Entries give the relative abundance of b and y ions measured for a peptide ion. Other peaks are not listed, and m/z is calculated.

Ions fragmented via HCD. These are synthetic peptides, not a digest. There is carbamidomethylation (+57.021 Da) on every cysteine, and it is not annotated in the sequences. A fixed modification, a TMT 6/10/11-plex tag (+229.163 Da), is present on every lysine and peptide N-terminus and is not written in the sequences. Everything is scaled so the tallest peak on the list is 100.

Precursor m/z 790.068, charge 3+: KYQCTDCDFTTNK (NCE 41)
294.22 33 b1++
375.75 23 b2++
376.28 77 y1
439.78 47 b3++
490.32 76 y2
519.79 32 b4++
570.32 14 b5++
587.43 53 b1
591.37 77 y3
627.83 97 b6++
692.41 64 y4
707.85 11 b7++
750.49 15 b2
765.36 100 b8++
839.48 38 y5
878.55 19 b3
954.51 18 y6
1038.58 5 b4
1114.54 17 y7
1229.57 10 y8
1254.66 15 b6
1490.65 5 y10
1529.71 7 b8

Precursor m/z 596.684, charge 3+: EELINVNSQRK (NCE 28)
266.69 8 y2++
330.72 25 y3++
359.21 77 b1
374.24 31 y4++
376.28 100 y1
488.26 71 b2
537.81 31 y7++
601.34 58 b3
650.90 69 y9++
714.42 38 b4
715.42 75 y10++
828.47 51 b5
927.53 18 b6
1041.58 6 b7

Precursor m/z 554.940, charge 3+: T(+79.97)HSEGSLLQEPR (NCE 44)
175.12 30 y1
272.17 100 y2
274.63 18 b2++
318.14 9 b3++
382.66 3 b4++
401.21 7 y3
411.18 16 b1
454.69 4 b6++
529.27 33 y4
548.24 5 b2
635.28 1 b3
642.36 36 y5
755.44 11 y6
842.47 5 y7
899.49 17 y8
1028.54 4 y9
1115.57 1 y10

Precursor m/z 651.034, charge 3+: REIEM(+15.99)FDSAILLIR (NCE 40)
175.12 89 y1
193.64 11 b1++
258.16 31 b2++
288.20 14 y2
314.70 9 b3++
379.22 71 b4++
386.27 5 b1
401.29 29 y3
452.74 10 b5++
514.37 60 y4
515.31 5 b2
526.28 2 b6++
583.79 22 b7++
627.31 20 b8++
627.46 43 y5
662.82 37 b9++
698.49 41 y6
718.89 1 y12++
719.37 15 b10++
757.44 24 b4
775.91 2 b11++
785.52 100 y7
900.55 55 y8
904.48 2 b5
1047.62 29 y9
1166.57 2 b7
1324.64 6 b9
1437.72 2 b10